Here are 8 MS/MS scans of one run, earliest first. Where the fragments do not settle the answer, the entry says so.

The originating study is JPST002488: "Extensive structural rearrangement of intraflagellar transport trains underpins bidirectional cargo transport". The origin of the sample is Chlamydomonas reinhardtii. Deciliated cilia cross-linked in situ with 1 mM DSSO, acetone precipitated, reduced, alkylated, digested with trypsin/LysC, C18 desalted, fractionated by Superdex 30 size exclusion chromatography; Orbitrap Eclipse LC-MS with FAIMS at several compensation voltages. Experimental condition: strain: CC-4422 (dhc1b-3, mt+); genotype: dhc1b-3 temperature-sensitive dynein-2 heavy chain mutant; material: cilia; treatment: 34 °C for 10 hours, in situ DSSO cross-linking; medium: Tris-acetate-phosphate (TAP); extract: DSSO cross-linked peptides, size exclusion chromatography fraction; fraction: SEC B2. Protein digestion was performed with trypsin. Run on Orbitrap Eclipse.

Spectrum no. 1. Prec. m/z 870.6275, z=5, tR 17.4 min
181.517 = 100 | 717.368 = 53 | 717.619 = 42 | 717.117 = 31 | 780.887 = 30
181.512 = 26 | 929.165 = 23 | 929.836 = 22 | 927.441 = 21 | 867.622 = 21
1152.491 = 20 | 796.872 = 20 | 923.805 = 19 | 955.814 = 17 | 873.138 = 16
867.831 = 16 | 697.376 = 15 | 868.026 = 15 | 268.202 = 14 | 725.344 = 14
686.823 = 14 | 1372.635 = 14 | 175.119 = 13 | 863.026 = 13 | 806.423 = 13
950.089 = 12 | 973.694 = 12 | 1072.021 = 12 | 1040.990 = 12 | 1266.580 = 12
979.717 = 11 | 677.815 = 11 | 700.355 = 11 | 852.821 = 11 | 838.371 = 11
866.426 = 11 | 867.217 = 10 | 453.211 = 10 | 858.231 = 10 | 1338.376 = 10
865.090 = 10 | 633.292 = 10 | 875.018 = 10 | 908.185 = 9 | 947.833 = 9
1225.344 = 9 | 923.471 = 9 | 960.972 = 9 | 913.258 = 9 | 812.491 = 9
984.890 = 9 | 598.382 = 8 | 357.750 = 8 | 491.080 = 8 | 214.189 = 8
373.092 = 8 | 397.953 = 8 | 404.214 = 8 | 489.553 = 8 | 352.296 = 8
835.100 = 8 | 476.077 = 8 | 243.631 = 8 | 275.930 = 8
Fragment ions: no ion series assigned
Match: none found

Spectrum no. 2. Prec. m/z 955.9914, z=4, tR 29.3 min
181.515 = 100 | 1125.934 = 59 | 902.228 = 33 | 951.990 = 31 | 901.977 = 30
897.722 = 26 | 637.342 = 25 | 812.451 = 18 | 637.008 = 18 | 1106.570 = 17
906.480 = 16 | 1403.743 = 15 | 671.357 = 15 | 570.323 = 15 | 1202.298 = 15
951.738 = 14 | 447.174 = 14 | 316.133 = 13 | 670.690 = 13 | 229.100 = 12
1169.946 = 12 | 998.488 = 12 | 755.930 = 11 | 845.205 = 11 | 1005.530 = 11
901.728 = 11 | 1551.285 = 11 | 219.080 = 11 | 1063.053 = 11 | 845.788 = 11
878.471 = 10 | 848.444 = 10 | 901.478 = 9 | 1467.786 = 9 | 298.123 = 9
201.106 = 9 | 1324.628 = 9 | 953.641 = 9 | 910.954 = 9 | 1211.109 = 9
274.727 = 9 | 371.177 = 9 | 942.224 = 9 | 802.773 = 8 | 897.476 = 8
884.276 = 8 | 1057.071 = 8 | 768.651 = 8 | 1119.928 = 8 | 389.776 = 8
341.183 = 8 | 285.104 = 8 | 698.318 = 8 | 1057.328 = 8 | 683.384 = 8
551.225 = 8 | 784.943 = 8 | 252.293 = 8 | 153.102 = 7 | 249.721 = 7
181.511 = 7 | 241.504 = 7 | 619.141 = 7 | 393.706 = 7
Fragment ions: 812.451 y17 2+ | 906.480 y19 2+ | 637.008 y20 3+ | 1005.530 y21 2+ | 670.690 y21 3+ | 901.478 y37 4+ | 219.080 b2 | 316.133 b3 | 447.174 b4 | 897.476 y19-H2O 2+ | 298.123 b3-H2O | 998.488 b10-H2O | 951.738 prec-NH3 4+ | 637.342 y20 3+ isotope | 901.728 y37 4+ isotope | 901.977 y37 4+ 2nd isotope | 902.228 y37 4+ 3rd isotope | 951.990 prec-NH3 4+ isotope
Match: MSPMPSGVTKPSSPLLSNTPGMGGPGGQSGVRLPAITTR (60%)

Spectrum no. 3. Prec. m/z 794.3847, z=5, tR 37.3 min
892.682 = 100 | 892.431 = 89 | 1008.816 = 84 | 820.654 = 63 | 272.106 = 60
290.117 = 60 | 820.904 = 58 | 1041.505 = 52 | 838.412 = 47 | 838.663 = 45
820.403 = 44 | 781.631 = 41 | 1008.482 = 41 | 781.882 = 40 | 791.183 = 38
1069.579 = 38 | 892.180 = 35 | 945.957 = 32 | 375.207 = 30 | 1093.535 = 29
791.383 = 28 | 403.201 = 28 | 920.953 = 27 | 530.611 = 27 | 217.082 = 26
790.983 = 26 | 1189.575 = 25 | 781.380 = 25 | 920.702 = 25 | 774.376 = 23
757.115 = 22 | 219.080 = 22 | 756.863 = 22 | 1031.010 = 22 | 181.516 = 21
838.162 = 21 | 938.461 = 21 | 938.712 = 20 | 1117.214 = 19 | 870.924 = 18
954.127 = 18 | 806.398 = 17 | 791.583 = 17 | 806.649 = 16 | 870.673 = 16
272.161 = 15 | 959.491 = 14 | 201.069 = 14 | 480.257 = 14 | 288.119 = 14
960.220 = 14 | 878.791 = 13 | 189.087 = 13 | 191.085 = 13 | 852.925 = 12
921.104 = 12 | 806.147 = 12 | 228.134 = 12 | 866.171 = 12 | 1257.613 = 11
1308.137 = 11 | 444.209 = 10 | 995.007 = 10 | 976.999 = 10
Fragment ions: 480.257 y4 | 1069.579 y9 | 530.611 y14 3+ | 852.925 y15 2+ | 945.957 y17 2+ | 1031.010 y19 2+ | 838.412 y23 3+ | 921.104 y25 3+ | 954.127 y26 3+ | 1008.482 y27 3+ | 1041.505 y28 3+ | 1093.535 y30 3+ | 1117.214 y31 3+ | 219.080 b2 | 290.117 b3 | 403.201 b4 | 201.069 b2-H2O | 272.106 b3-H2O | 191.085 a2 | 375.207 a4 | 790.983 prec-NH3 5+ | 228.134 internal-AGV | 272.161 internal-SAL | 288.119 internal-SEA | 791.183 prec-NH3 5+ isotope | 791.383 prec-NH3 5+ 2nd isotope | 791.583 prec-NH3 5+ 3rd isotope | 1008.816 y27 3+ isotope
Match: MSALSEAGVVYVM(+15.99)THDSIGLGEDGPTHQPIEHLASFR (90%)
Bonds covered: 16 of 36
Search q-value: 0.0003

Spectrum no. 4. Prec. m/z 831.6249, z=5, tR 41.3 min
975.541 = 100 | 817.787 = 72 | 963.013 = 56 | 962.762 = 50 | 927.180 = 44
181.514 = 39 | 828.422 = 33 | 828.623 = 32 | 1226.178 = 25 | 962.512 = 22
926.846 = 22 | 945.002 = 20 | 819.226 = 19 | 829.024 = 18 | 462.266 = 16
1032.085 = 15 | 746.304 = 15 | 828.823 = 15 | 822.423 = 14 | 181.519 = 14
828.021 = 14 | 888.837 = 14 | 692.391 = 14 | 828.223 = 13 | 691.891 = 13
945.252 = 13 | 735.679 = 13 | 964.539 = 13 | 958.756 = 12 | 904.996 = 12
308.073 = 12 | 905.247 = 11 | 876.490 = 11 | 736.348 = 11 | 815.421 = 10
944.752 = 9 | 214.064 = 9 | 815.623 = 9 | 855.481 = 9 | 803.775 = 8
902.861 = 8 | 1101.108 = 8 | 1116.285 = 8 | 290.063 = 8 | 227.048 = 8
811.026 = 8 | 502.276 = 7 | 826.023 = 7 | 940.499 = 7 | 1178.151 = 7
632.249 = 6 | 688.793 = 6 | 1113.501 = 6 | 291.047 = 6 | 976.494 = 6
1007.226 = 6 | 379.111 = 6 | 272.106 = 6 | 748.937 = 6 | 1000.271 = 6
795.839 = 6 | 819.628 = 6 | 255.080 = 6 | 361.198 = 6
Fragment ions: 462.266 y4 | 691.891 y13 2+ | 876.490 y16 2+ | 975.541 y18 2+ | 1032.085 y19 2+ | 1226.178 y23 2+ | 817.787 y23 3+ | 855.481 y24 3+ | 926.846 y26 3+ | 964.539 y27 3+ | 1007.226 y28 3+ | 308.073 b2 | 379.111 b3 | 632.249 b10 2+ | 688.793 b11 2+ | 746.304 b12 2+ | 795.839 b13 2+ | 735.679 b19 3+ | 290.063 b2-H2O | 828.021 prec-H2O 5+ | 828.223 prec-NH3 5+ | 502.276 internal-PGPHI | 692.391 y13 2+ isotope | 828.422 prec-NH3 5+ isotope | 828.623 prec-NH3 5+ 2nd isotope | 828.823 prec-NH3 5+ 3rd isotope | 927.180 y26 3+ isotope
Match: C(+57.02)M(+15.99)AC(+57.02)DRPLDQLDVLPGPHIPTQQLPIRVPAATDVSTR (90%)
Bonds covered: 13 of 36
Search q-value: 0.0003

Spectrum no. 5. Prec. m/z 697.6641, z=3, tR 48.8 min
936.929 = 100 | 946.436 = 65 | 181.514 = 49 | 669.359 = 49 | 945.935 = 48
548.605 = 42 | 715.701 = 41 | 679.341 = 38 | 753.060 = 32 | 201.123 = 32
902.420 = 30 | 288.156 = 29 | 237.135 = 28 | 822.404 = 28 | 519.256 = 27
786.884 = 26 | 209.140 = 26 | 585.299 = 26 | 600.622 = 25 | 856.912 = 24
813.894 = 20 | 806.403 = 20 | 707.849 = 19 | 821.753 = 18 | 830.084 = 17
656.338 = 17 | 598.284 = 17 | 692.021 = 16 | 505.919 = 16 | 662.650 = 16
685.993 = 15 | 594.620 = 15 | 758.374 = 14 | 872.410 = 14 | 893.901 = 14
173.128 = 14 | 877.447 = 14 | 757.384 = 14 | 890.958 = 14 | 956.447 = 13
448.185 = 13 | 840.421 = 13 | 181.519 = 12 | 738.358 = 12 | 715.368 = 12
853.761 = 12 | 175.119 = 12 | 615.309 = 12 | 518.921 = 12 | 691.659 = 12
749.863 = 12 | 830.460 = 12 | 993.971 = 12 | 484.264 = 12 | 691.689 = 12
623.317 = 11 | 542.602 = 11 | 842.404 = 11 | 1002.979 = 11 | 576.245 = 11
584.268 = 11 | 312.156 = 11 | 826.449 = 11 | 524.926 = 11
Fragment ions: no ion series assigned
Match: no confident match

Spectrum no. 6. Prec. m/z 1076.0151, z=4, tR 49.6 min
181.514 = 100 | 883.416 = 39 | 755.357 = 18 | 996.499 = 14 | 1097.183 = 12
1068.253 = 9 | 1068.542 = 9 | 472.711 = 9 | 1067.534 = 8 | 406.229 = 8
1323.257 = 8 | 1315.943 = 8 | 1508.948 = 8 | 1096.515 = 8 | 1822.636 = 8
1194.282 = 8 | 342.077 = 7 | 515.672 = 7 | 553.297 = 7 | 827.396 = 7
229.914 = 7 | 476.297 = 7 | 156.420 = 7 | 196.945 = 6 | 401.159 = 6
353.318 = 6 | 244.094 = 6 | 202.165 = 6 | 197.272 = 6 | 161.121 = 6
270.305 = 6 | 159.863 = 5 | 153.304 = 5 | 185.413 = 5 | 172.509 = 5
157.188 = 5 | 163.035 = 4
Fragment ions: no ion series assigned
Match: unidentified

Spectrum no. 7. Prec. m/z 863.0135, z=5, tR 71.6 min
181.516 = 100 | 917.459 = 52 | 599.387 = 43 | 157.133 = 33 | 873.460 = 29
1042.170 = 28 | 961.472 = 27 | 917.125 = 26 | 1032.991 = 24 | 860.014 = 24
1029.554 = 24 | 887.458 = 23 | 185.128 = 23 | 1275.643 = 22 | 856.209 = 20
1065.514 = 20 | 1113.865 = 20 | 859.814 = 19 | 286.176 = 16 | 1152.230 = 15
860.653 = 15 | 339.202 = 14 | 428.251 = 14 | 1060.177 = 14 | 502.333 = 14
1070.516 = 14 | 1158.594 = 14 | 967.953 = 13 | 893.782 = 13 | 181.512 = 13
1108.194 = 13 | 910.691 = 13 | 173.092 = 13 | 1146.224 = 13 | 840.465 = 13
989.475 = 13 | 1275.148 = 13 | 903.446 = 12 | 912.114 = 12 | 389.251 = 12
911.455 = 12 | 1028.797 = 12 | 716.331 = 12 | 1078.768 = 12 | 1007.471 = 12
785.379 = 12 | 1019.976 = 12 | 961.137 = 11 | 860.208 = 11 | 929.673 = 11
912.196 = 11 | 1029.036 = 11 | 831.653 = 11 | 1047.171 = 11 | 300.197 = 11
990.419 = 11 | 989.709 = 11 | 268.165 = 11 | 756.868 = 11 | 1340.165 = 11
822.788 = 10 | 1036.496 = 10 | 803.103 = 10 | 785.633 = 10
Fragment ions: 389.251 y3 | 502.333 y4 | 599.387 y5 | 300.197 y5 2+ | 873.460 y7 | 1029.554 y9 | 1158.594 y10 | 1275.148 y21 2+ | 917.125 y23 3+ | 1108.194 y28 3+ | 185.128 b2 | 286.176 b3 | 428.251 b5 | 989.475 b9 | 268.165 b3-H2O | 339.202 b4-H2O | 157.133 a2 | 917.459 y23 3+ isotope | 1275.643 y21 2+ isotope
Match: ALTAAM(+15.99)DWLEANQMAEVEEFEHHLKELEGVC(+57.02)NPIITR (85%)
Bonds covered: 12 of 36
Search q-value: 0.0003

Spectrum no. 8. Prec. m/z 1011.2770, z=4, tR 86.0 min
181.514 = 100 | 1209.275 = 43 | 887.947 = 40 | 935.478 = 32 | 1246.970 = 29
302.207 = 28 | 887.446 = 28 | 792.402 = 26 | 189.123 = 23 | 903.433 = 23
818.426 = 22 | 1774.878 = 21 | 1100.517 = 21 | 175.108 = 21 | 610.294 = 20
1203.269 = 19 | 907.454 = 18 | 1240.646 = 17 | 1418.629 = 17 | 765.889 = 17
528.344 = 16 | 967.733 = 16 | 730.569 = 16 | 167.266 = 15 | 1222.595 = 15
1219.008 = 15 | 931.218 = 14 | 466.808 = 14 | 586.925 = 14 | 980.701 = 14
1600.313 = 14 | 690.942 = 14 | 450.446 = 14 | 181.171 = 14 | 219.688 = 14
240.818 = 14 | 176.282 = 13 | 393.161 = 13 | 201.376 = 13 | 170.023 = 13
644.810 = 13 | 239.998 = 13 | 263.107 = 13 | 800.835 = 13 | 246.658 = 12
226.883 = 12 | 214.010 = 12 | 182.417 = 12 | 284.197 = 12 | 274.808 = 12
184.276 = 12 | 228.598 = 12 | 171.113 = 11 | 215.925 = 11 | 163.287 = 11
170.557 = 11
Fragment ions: no ion series assigned
Match: not identified